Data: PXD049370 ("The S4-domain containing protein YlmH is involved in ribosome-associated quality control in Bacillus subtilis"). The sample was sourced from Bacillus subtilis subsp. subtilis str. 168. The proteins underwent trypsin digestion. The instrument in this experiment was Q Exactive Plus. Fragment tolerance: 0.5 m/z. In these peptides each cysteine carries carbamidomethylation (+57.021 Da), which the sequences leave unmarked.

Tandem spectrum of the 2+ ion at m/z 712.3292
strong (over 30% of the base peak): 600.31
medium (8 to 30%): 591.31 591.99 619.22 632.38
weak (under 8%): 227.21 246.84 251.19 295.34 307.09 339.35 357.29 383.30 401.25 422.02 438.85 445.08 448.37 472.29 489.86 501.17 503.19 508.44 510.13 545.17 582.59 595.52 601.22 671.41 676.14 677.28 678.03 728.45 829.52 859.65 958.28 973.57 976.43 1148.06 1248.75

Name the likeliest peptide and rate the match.
* [Gln->pyro-Glu]-QIPENYTM[Oxidation]TATR	confident, 99%

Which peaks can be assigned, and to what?
448.37 y4, 591.31 y10-18^2, 595.52 y5, 600.31 y10^2, 728.45 b6, 829.52 b7, 859.65 y7, 973.57 y8, 976.43 b8

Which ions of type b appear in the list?
b6, b7 and b8.